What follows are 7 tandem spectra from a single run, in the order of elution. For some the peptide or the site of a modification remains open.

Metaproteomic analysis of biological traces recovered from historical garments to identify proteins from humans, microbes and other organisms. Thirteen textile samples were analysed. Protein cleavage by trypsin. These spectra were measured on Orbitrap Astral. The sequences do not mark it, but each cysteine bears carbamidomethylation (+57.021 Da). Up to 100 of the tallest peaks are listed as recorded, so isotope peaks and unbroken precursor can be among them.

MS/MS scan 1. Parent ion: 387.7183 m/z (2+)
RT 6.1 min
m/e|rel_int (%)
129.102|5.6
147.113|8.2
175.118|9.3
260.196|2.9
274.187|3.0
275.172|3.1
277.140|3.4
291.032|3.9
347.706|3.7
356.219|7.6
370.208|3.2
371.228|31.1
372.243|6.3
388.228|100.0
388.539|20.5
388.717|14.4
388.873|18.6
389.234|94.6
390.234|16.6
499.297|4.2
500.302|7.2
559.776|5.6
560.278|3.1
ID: none found
Measured neutral mass: 773.422 Da

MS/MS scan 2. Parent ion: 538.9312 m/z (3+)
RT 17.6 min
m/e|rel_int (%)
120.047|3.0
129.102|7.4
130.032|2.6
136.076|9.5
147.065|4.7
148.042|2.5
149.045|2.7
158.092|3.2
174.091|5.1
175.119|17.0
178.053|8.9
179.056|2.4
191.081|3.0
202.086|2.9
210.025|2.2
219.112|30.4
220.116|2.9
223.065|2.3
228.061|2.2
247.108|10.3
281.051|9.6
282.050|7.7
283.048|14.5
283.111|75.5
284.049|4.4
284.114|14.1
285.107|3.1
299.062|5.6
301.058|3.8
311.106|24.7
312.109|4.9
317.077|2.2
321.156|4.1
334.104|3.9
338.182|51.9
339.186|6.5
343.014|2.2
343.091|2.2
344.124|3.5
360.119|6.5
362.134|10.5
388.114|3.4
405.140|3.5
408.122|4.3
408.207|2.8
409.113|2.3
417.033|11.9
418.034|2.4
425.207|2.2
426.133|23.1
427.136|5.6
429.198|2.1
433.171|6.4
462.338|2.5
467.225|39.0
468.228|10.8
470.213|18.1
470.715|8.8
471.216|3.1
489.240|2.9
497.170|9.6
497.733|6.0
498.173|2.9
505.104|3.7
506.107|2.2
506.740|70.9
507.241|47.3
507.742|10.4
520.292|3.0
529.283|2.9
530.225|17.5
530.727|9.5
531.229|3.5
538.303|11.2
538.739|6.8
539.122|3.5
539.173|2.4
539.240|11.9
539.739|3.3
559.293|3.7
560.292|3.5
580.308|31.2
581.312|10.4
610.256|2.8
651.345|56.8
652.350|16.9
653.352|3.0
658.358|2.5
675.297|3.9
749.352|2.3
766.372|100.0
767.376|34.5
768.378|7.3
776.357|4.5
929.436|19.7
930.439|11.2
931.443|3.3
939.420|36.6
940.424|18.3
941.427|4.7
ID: none found
Measured neutral mass: 1613.772 Da
Some peaks fit a peptide that may have been co-isolated: M(ox)YDAIEYR, charge 2, m/z 538.74; its peaks: y_1 (175.12); b_2 (311.11); y_2 (338.18); b_3 (426.13); y_3 (467.23); b_4 (497.17); y_4 (580.31); b_5 (610.26); y_5 (651.35); y_6 (766.37); y_7 (929.44)

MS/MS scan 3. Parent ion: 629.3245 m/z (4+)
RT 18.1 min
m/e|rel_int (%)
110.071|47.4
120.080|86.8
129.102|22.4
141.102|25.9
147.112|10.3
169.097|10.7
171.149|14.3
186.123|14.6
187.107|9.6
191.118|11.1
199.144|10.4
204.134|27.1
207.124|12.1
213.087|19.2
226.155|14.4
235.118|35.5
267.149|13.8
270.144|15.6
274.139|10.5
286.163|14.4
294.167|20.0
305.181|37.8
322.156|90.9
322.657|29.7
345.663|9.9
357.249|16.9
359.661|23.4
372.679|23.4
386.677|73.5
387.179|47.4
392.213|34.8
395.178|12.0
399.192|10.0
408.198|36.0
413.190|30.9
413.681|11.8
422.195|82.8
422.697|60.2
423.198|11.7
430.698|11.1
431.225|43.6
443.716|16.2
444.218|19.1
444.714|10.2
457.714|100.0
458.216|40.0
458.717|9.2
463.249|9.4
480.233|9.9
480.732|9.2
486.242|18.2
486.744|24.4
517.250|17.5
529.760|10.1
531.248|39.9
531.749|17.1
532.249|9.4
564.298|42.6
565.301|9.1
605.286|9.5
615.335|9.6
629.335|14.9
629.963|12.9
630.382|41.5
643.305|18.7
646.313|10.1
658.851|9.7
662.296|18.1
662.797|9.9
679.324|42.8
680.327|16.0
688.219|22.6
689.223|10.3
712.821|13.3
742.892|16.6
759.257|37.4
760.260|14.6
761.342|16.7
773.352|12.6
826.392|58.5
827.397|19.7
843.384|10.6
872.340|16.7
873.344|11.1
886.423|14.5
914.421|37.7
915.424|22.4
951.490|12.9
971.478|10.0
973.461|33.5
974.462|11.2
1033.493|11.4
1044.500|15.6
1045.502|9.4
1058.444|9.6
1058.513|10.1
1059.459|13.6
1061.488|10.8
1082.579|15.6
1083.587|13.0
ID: APEGEAPHAVAPAPHPVRDEEPKL
Estimated confidence: very likely, 90%
PTMs: none; Molecular formula: C111H172N32O35; Measured neutral mass: 2513.269 Da
Identified fragments: y_3 (357.25); y_5 (615.34); y_9 (1082.58); y_11++ (658.85); y_12+++ (463.25); y_13++ (742.89); b_2 (169.10); b_8++ (395.18); b_9++ (430.70); b_10++ (480.23); a_2 (141.10); a_3 (270.14); imm(H) (110.07); b_10++ 13C (480.73); y_9 13C (1083.59)
Probable second peptide in the scan: HRHPDEAAFFDTASTGK, charge 3, m/z 629.63; its peaks: y_1 (147.11); y_2 (204.13); b_2 (294.17); y_3 (305.18); y_4 (392.21); b_3 (431.23); y_6 (564.30); b_5 (643.31); y_7 (679.32); y_8 (826.39); b_7 (843.38); b_8 (914.42); y_9 (973.46); y_10 (1044.50); b_9 (1061.49)

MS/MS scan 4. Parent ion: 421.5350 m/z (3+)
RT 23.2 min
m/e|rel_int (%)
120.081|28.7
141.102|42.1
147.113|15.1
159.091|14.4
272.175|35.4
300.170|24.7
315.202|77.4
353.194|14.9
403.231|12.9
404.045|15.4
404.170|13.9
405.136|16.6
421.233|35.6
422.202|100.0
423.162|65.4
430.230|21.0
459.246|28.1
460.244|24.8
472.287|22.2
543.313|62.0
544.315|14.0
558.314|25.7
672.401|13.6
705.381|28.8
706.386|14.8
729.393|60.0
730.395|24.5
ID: no confident match
Measured neutral mass: 1261.583 Da

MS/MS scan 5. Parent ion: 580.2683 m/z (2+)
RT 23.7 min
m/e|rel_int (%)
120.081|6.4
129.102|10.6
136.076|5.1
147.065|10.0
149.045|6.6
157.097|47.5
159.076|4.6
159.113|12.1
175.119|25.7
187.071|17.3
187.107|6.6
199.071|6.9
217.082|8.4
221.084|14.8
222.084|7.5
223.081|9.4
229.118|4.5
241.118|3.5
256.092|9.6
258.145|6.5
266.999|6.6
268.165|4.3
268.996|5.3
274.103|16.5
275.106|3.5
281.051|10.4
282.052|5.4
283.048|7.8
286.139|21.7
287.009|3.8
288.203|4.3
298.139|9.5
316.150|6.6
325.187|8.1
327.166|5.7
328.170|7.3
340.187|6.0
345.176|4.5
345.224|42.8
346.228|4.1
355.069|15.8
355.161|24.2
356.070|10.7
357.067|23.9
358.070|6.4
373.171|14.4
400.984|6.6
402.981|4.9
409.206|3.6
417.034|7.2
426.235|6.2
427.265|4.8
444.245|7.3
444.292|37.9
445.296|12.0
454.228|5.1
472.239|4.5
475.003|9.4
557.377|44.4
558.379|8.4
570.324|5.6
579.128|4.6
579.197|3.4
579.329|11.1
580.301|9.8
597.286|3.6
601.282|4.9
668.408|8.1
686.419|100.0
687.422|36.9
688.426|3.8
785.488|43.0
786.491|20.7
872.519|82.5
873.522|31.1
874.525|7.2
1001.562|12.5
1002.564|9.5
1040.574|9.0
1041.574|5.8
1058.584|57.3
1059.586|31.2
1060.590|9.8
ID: not identified
Measured neutral mass: 1158.522 Da

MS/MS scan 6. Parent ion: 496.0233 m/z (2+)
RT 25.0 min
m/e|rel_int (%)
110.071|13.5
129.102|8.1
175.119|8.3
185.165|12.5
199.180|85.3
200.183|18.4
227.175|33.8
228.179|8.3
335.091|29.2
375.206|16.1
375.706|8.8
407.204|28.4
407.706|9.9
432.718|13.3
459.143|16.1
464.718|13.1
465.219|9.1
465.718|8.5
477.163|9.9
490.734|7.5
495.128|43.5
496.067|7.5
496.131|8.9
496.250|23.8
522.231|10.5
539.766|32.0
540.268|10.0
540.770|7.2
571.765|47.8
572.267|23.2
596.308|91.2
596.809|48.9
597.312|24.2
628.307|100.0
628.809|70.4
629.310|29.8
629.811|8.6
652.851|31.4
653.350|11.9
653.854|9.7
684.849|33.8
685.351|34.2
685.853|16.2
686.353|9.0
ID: unknown
Measured neutral mass: 990.032 Da

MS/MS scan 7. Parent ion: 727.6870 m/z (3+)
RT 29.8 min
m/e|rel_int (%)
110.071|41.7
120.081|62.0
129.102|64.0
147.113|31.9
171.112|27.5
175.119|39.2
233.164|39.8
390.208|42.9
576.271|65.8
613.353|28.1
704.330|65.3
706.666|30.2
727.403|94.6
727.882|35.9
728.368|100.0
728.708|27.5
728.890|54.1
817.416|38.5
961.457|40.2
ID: LGDITLYVDCDVIQADGGTR
Estimated confidence: very likely, 90%
PTMs: only the fixed ones; Molecular formula: C92H149N25O34S; Measured neutral mass: 2180.039 Da
Identified fragments: y_1 (175.12); y_4 (390.21); y_6 (576.27); y_7 (704.33); y_8 (817.42); b_2 (171.11); b_6 (613.35)